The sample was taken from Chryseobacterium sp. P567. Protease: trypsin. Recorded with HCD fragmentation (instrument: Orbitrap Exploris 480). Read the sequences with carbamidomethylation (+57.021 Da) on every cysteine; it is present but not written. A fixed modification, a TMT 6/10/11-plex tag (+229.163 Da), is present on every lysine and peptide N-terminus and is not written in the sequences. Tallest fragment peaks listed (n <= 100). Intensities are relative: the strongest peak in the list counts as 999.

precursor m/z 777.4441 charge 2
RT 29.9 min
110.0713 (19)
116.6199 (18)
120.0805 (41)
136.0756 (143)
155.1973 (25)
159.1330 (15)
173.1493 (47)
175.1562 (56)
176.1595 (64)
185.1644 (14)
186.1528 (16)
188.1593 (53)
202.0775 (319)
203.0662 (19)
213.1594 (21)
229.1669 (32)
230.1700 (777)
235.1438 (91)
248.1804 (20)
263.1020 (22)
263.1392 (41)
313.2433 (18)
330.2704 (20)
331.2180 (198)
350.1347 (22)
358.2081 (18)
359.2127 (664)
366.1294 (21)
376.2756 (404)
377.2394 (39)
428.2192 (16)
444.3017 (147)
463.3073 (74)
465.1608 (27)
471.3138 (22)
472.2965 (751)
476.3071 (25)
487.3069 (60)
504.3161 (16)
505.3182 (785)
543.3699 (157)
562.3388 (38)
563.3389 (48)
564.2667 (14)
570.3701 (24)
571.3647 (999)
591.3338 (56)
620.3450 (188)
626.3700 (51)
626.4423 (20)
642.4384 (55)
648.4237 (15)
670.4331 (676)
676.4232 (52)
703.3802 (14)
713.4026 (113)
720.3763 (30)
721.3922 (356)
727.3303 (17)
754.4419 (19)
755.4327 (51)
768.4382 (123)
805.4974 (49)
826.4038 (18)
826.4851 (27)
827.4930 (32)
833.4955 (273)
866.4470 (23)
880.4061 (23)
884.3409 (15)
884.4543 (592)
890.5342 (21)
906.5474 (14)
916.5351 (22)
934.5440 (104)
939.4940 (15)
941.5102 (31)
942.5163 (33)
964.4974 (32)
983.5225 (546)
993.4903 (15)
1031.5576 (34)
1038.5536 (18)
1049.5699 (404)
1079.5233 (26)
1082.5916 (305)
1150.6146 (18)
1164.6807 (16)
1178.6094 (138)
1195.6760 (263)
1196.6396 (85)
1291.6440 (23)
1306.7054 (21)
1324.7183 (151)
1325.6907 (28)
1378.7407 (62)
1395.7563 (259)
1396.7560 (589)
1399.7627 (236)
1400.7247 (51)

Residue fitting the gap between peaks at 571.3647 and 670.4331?
The interval measures 99.0684 and matches valine (V), residue mass 99.0684.

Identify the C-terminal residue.
K, lysine.

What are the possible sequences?
ELVVYTDEK
Est. probability: 99%

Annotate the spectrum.
y1 (376.2756) | y2 (505.3182) | y3 (620.3450) | y4 (721.3922) | y5 (884.4543) | y6 (983.5225) | y7 (1082.5916) | y8 (1195.6760) | b1 (359.2127) | b2 (472.2965) | b3 (571.3647) | b4 (670.4331) | b5 (833.4955) | b6 (934.5440) | b7 (1049.5699) | b8 (1178.6094) | y2-H2O (487.3069) | y4-H2O (703.3802) | y5-H2O (866.4470) | b6-H2O (916.5351) | b7-H2O (1031.5576) | a1 (331.2180) | a2 (444.3017) | a3 (543.3699) | a4 (642.4384) | a5 (805.4974) | a6 (906.5474) | a8 (1150.6146) | p-H2O²⁺ (768.4382) | internal LV-CO (185.1644) | internal LV (213.1594) | internal VY-CO (235.1438) | internal VY (263.1392) | Imm-Y (136.0756) | whole tag (230.1700)
Probably mixed in: FVDECIGEK/2 at m/z 777.92, with b2 (476.3071) | y3 (562.3388) | b3 (591.3338) | b4 (720.3763) | b5 (880.4061) | y6 (964.4974) | b6 (993.4903) | y7 (1079.5233)